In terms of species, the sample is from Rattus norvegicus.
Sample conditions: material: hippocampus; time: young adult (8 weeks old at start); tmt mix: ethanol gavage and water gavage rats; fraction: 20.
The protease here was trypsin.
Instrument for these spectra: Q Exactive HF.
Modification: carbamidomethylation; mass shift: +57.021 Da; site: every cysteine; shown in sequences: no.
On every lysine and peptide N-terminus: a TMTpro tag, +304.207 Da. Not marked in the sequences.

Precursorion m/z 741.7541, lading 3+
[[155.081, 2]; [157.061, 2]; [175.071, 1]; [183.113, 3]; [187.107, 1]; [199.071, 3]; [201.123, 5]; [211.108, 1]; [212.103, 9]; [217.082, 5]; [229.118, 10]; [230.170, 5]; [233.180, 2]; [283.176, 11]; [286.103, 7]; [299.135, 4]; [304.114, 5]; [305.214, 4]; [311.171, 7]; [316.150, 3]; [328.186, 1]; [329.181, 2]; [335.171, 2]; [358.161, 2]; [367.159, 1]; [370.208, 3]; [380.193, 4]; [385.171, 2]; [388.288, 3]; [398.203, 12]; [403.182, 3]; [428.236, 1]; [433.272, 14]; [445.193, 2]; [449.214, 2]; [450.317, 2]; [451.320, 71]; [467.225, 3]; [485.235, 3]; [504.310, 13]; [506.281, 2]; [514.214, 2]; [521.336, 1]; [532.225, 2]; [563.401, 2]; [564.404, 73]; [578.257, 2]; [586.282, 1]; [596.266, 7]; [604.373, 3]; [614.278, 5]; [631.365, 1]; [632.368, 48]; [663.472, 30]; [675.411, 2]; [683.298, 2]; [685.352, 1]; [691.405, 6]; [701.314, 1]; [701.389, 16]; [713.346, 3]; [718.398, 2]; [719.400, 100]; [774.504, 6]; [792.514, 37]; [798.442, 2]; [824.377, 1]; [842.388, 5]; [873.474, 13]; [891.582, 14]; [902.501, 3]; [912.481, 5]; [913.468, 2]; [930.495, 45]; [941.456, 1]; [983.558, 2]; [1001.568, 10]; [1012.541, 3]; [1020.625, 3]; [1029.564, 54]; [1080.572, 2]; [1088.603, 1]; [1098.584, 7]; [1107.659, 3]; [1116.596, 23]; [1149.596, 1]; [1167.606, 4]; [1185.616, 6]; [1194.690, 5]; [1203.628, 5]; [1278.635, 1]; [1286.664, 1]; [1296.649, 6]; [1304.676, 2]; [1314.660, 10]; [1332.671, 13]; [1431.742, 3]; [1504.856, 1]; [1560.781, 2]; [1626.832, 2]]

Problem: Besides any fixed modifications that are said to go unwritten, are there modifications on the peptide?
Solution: Nope.

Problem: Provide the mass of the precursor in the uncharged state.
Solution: Neutral mass = 3 × (m/z − 1.00728) = 2222.240 Da.

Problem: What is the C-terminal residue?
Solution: That is lysine (K).

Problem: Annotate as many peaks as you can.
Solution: 451.320 = y1 +K | 564.404 = y2 +L | 663.472 = y3 +V | 792.514 = y4 +E | 891.582 = y5 +V | 1020.625 = y6 +E | 1107.659 = y7 +S | 1194.690 = y8 +S | 1504.856 = y12 | 433.272 = b1 +Q | 504.310 = b2 +A | 632.368 = b3 +Q | 719.400 = b4 +S | 873.474 = b6 +PG | 930.495 = b7 +G | 1029.564 = b8 +V | 1116.596 = b9 +S | 1203.628 = b10 +S | 1332.671 = b11 +E | 1431.742 = b12 +V | 1560.781 = b13 +E | 774.504 = y4-H2O | 701.389 = b4-H2O | 798.442 = b5-H2O | 912.481 = b7-H2O | 913.468 = b7-NH3 | 1012.541 = b8-NH3 | 1098.584 = b9-H2O | 1185.616 = b10-H2O | 1314.660 = b11-H2O | 604.373 = a3 | 691.405 = a4 | 902.501 = a7 | 1001.568 = a8 | 1088.603 = a9 | 1304.676 = a11 | 155.081 = int. PG | 157.061 = int. SS-H2O | 175.071 = int. SS | 187.107 = int. VS | 199.071 = int. SE-H2O | 201.123 = int. EV-CO | 211.108 = int. EV-H2O | 212.103 = int. PGG | 217.082 = int. SE | 229.118 = int. EV | 286.103 = int. SSE-H2O | 299.135 = int. SPGG | 304.114 = int. SSE | 311.171 = int. PGGV | 316.150 = int. SEV | 328.186 = int. VEV | 358.161 = int. EVE | 398.203 = int. PGGVS | 403.182 = int. VSSE | 445.193 = int. SEVE | 485.235 = int. PGGVSS | 305.214 = cleaved tag

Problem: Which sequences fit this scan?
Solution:
1. QAQSPGGVSSEVEVLK: firm

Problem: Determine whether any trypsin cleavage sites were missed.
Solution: Missed cleavages: none.

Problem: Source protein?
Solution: Liprin-alpha-3 (Ppfia3, Q91Z79), residues 139 to 154; it is shared, with other genes numbering 1.

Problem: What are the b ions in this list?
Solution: b1, b2, b3, b4, b6, b7, b8, b9, b10, b11, b12 and b13.